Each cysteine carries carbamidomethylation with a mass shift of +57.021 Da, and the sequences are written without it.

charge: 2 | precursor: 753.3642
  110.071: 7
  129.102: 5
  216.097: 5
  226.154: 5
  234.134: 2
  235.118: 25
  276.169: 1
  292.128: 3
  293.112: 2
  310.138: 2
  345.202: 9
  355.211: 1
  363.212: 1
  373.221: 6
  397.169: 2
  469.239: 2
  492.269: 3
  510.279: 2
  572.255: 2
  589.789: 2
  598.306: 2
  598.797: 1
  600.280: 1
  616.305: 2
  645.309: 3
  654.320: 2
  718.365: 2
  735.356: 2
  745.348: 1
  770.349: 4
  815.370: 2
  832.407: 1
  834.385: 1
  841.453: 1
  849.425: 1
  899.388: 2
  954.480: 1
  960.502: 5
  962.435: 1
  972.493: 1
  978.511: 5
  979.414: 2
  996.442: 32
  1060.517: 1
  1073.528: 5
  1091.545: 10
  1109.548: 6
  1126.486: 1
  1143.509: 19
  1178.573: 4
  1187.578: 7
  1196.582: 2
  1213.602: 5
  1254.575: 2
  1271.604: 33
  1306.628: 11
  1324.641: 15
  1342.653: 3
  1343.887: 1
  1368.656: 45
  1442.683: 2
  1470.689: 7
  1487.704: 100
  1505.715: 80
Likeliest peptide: HPKFPEGGKMSQY
Est. probability: 0.99
Formula: C68H100N18O19S
Calculated mass: 1504.7133 Da
Precursor error: +0.4 ppm
Matched intensity: 69%
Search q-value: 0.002
Source protein: NADH-cytochrome b5 reductase 1 (CYB5R1, Q9UHQ9)
Measured neutral mass: 1504.714 Da
Stretches of unproven order: G7-K9
Interpreted peaks:
110.071	imm(H)
216.097	int SQ
226.154	int PK
235.118	b2
276.169	int KF
292.128	y2-H2O
293.112	y2-NH3
310.138	y2
345.202	b3-H2O
363.212	b3
373.221	int PKF
397.169	y3
469.239	int PEGGK
492.269	b4-H2O
510.279	b4
572.255	y10++
589.789	b11-H2O++
598.797	b11++
600.280	int PEGGKM
718.365	b6-H2O
770.349	y7
832.407	b8-H2O
899.388	y8
960.502	b9-H2O
978.511	b9
979.414	y9-NH3
996.442	y9
1091.545	b10-H2O
1109.548	b10
1126.486	y10-NH3
1143.509	y10
1178.573	b11-H2O
1196.582	b11
1254.575	y11-NH3
1271.604	y11
1306.628	b12-H2O
1324.641	b12
1368.656	y12
1505.715	precursor

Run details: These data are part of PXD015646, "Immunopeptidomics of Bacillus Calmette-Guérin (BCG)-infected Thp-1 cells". The spectra come from peptides that were not subjected to protease digestion. Spectra were acquired on Orbitrap Fusion Lumos.